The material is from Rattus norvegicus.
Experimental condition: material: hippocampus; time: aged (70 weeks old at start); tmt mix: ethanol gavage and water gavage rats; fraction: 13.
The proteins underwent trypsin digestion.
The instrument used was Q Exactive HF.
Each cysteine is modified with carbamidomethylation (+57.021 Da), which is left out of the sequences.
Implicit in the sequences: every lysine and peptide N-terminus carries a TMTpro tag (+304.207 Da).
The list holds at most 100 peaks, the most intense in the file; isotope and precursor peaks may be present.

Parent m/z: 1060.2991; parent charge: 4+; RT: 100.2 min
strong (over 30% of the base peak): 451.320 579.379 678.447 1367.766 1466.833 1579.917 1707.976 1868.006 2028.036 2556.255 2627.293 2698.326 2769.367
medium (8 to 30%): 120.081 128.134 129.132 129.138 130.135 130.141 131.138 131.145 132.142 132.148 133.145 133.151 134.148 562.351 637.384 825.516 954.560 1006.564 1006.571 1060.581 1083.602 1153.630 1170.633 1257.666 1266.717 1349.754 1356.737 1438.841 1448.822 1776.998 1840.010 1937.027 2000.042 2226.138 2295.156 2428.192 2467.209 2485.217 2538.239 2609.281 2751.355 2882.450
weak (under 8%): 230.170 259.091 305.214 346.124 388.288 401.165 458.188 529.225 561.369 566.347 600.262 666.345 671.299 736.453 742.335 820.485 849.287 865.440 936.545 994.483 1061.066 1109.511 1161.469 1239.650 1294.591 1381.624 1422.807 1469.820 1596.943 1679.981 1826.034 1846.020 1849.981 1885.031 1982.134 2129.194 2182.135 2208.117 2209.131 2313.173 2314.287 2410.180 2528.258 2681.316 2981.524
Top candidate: SRPVFDFLTVLQCCPTSDGAAAAIVSSEEFVQK, 0.99
PTMs: only the fixed ones
Formula: C175[13C]14H299N43[15N]4O58S2
Calculated mass: 4237.1685 Da
Precursor error: -0.3 ppm
Explained intensity: 88%
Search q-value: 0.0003
Observed mass: 4237.167 Da
Labelled peaks: 120.081 F immonium; 128.134 reporter ion; 129.132 reporter ion; 129.138 reporter ion; 130.135 reporter ion; 130.141 reporter ion; 131.138 reporter ion; 131.145 reporter ion; 132.142 reporter ion; 132.148 reporter ion; 133.145 reporter ion; 133.151 reporter ion; 134.148 reporter ion; 259.091 internal EE; 305.214 cleaved tag; 346.124 internal SEE; 401.165 internal PTSD; 451.320 y1; 458.188 internal PTSDG; 529.225 internal PTSDGA; 561.369 y2-H2O; 562.351 y2-NH3; 579.379 y2; 678.447 y3; 825.516 y4; 936.545 y5-H2O; 954.560 y5; 1006.564 b6; 1083.602 y6; 1153.630 b7; 1170.633 y7; 1239.650 y8-H2O; 1257.666 y8; 1266.717 b8; 1349.754 b9-H2O; 1356.737 y9; 1367.766 b9; 1438.841 a10; 1448.822 b10-H2O; 1466.833 b10; 1469.820 y10; 1579.917 b11; 1679.981 a12; 1707.976 b12; 1840.010 a13; 1849.981 b13-H2O; 1868.006 b13; 2000.042 a14; 2028.036 b14; 2208.117 b16-H2O; 2209.131 b16-H2O iso1; 2226.138 b16; 2295.156 b17-H2O; 2313.173 b17; 2410.180 b18-H2O; 2428.192 b18; 2467.209 b19-H2O; 2485.217 b19; 2528.258 a20; 2538.239 b20-H2O; 2556.255 b20; 2609.281 b21-H2O; 2627.293 b21; 2698.326 b22; 2751.355 b23-H2O; 2769.367 b23; 2882.450 b24; 2981.524 b25